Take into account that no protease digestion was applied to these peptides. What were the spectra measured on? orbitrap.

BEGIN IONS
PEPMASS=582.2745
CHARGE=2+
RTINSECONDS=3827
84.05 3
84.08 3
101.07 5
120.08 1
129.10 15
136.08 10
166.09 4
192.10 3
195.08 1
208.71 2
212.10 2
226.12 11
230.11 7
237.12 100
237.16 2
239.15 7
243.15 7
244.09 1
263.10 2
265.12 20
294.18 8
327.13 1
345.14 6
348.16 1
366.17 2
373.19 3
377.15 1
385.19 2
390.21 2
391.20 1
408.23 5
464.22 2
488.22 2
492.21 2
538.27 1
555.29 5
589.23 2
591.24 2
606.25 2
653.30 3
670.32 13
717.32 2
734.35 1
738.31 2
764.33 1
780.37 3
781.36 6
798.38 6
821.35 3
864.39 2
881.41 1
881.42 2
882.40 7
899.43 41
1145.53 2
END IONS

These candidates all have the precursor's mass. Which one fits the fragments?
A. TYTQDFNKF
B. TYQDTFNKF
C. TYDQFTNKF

A.

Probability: 99%
Fragment assignments:
84.05 → Imm-Q-NH3
84.08 → Imm-K-NH3
101.07 → Imm-Q
120.08 → Imm-F
136.08 → Imm-Y
166.09 → y1
212.10 → TQ-H2O internal
230.11 → TQ internal
237.12 → a2
243.15 → NK internal
244.09 → QD internal
263.10 → DF internal
265.12 → b2
294.18 → y2
327.13 → TQD-H2O internal
345.14 → TQD internal
348.16 → b3-H2O
366.17 → b3
377.15 → DFN internal
390.21 → y3-H2O
391.20 → y3-NH3
408.23 → y3
492.21 → TQDF internal
538.27 → y4-NH3
555.29 → y4
591.24 → b5-H2O
653.30 → y5-NH3
670.32 → y5
738.31 → b6-H2O
780.37 → y6-H2O
781.36 → y6-NH3
798.38 → y6
881.41 → y7-H2O
882.40 → y7-NH3
899.43 → y7